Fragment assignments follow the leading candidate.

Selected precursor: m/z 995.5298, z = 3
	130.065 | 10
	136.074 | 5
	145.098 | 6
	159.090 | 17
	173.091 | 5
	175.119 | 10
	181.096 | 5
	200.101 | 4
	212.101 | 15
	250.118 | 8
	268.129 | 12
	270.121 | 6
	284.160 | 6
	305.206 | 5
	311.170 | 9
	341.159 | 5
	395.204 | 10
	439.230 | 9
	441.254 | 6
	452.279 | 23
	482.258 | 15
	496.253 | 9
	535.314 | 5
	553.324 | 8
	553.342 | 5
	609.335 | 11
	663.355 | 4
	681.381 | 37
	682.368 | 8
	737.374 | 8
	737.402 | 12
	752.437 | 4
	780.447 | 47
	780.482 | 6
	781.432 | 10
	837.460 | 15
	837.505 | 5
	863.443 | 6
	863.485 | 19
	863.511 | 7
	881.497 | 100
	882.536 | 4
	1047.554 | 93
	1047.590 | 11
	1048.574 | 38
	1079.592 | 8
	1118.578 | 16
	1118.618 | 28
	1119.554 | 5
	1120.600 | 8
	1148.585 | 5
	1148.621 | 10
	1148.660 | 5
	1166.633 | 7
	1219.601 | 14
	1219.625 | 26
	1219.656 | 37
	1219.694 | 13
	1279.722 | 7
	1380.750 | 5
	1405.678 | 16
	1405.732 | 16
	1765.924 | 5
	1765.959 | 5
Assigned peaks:
* 136.074 = Imm-Y
* 145.098 = int. TA-CO
* 159.090 = Imm-W
* 173.091 = int. TA
* 175.119 = y1
* 200.101 = int. AQ
* 212.101 = int. PN
* 311.170 = int. PNV
* 395.204 = y3
* 439.230 = int. PNVQ
* 452.279 = b1
* 496.253 = y4
* 535.314 = b2-H2O
* 553.324 = b2
* 609.335 = y5
* 681.381 = b3
* 737.402 = y6
* 780.447 = b4
* 863.485 = b5-H2O
* 881.497 = b5
* 1047.554 = y9
* 1079.592 = b7
* 1118.578 = y10
* 1148.621 = b8-H2O
* 1166.633 = b8
* 1219.656 = y11
* 1279.722 = b9
* 1380.750 = b10
* 1405.732 = y12
* 1765.959 = b13
Best candidate: (itraq8)-FTQVTPTSLTAQWTAPNVQLTGYR
Conf.: very strong, 99%
PTMs: an iTRAQ 8-plex tag on the N-terminus; Bond coverage: 18 of 23; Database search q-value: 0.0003; Protein match: Fibronectin (FN1, A0ABI7ZUC0); Location: 1821-1844; Species: Felis catus; Precursor neutral mass: 2983.568 Da; Stretches of unproven order: P6-T7, A11-Q12, P16-V18, G22-Y23

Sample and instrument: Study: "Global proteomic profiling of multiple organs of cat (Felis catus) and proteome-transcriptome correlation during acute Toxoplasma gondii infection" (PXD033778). The sample material stems from Felis catus. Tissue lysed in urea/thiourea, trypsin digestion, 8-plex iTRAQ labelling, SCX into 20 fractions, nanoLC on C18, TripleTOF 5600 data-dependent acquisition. Sample conditions: time: 7 days post-infection. The proteins underwent trypsin digestion. The instrument used was TripleTOF 5600.